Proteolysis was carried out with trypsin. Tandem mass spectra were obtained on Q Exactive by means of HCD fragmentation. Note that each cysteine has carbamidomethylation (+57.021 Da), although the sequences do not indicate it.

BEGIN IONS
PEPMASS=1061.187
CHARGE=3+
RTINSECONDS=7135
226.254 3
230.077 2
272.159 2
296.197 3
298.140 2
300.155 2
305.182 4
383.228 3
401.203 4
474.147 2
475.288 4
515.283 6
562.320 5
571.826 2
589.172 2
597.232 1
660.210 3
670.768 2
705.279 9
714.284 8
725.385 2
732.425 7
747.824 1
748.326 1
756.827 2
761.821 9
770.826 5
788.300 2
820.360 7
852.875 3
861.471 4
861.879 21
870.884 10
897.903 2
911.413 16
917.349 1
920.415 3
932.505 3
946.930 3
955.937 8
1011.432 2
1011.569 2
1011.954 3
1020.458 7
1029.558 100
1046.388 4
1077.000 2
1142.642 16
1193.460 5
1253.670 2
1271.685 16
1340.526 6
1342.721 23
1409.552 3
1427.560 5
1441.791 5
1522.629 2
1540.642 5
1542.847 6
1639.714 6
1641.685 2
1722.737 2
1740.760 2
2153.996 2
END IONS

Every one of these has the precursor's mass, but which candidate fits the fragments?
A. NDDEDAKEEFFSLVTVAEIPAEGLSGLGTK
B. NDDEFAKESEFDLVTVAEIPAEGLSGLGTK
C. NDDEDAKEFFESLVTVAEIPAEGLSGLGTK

A fits best. b and y ions matched to peaks: 37 for A, 28 for B and 34 for C.

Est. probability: 99%
What each peak is:
* 230.077 = b2
* 272.159 = internal TVA
* 298.140 = internal PAE
* 300.155 = internal VAE
* 305.182 = y3
* 401.203 = internal TVAE
* 474.147 = b4
* 475.288 = y5
* 515.283 = y11 2+
* 562.320 = y6
* 571.826 = y12 2+
* 589.172 = b5
* 597.232 = b10 2+
* 660.210 = b6
* 670.768 = b11 2+
* 705.279 = b12-H2O 2+
* 714.284 = b12 2+
* 732.425 = y8
* 761.821 = b13-H2O 2+
* 770.826 = b13 2+
* 788.300 = b7
* 820.360 = b14 2+
* 861.471 = y9
* 861.879 = b15-H2O 2+
* 870.884 = b15 2+
* 911.413 = b16-H2O 2+
* 917.349 = b8
* 920.415 = b16 2+
* 932.505 = y10
* 946.930 = b17-H2O 2+
* 955.937 = b17 2+
* 1020.458 = b18 2+
* 1029.558 = y11
* 1046.388 = b9
* 1077.000 = b19 2+
* 1142.642 = y12
* 1193.460 = b10
* 1253.670 = y13-H2O
* 1271.685 = y13
* 1340.526 = b11
* 1342.721 = y14
* 1409.552 = b12-H2O
* 1427.560 = b12
* 1441.791 = y15
* 1522.629 = b13-H2O
* 1540.642 = b13
* 1542.847 = y16
* 1639.714 = b14
* 1722.737 = b15-H2O
* 1740.760 = b15